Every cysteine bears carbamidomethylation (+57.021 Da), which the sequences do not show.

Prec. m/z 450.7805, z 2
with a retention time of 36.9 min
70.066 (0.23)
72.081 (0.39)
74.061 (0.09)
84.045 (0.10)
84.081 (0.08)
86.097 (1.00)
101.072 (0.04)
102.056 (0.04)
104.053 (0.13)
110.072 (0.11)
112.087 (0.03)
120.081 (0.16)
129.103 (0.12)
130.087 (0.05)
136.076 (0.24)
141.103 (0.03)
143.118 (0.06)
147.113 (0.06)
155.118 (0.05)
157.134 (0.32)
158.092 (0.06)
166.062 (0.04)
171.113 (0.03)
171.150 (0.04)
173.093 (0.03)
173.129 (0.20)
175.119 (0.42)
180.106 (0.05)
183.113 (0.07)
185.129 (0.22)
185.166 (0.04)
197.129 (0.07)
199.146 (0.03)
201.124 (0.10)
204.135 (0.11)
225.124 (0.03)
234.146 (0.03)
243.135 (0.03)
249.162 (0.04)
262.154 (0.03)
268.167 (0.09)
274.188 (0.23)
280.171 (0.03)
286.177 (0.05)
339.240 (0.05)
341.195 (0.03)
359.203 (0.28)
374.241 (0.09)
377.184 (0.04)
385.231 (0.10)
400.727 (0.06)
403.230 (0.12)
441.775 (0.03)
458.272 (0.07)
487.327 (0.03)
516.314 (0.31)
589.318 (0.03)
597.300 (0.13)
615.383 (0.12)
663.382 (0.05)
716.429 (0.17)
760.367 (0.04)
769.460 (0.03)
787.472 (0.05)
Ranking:
- LATVIEVR 99%
Elemental formula: C40H73N11O12 | Calculated monoisotopic mass: 899.5440 Da | Precursor error: +2.7 ppm | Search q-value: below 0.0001 | Residues the ladder does not order: none
Annotated peaks:
70.066 (0.23) "?"
72.081 (0.39) "Imm-V"
74.061 (0.09) "Imm-T"
84.045 (0.10) "Imm-E-H2O"
84.081 (0.08) "?"
86.097 (1.00) "Imm-L/I"
101.072 (0.04) "?"
102.056 (0.04) "Imm-E"
104.053 (0.13) "?"
110.072 (0.11) "?"
112.087 (0.03) "Imm-R-NH3"
120.081 (0.16) "?"
129.103 (0.12) "?"
130.087 (0.05) "?"
136.076 (0.24) "?"
141.103 (0.03) "?"
143.118 (0.06) "?"
147.113 (0.06) "?"
155.118 (0.05) "?"
157.134 (0.32) "a2"
158.092 (0.06) "y1-NH3"
166.062 (0.04) "?"
171.113 (0.03) "?"
171.150 (0.04) "?"
173.093 (0.03) "internal-AT"
173.129 (0.20) "internal-TV-CO"
175.119 (0.42) "y1"
180.106 (0.05) "?"
183.113 (0.07) "internal-TV-H2O"
185.129 (0.22) "b2"
185.166 (0.04) "?"
197.129 (0.07) "?"
199.146 (0.03) "?"
201.124 (0.10) "internal-TV"
204.135 (0.11) "?"
225.124 (0.03) "internal-IE-H2O"
234.146 (0.03) "?"
243.135 (0.03) "internal-IE"
249.162 (0.04) "?"
262.154 (0.03) "?"
268.167 (0.09) "b3-H2O"
274.188 (0.23) "y2"
280.171 (0.03) "?"
286.177 (0.05) "b3"
339.240 (0.05) "?"
341.195 (0.03) "?"
359.203 (0.28) "?"
374.241 (0.09) "?"
377.184 (0.04) "?"
385.231 (0.10) "y7-H2O^2+"
400.727 (0.06) "?"
403.230 (0.12) "y3"
441.775 (0.03) "p-H2O^2+"
458.272 (0.07) "?"
487.327 (0.03) "?"
516.314 (0.31) "y4"
589.318 (0.03) "?"
597.300 (0.13) "?"
615.383 (0.12) "y5"
663.382 (0.05) "?"
716.429 (0.17) "y6"
760.367 (0.04) "?"
769.460 (0.03) "y7-H2O"
787.472 (0.05) "y7"
Probably mixed in: DRLPDYMVPSR, charge 3, m/z 450.23; its peaks: y3 359.203, y4 458.272, b5 597.300, b6 760.367

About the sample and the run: Organism of origin: Streptomyces peucetius subsp. caesius. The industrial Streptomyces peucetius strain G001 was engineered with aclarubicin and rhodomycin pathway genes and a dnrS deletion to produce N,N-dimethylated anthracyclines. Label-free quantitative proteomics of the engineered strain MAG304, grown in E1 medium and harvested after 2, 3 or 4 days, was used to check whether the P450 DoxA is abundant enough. Enzyme: trypsin. Spectra were acquired by HCD fragmentation; the instrument was Q Exactive HF.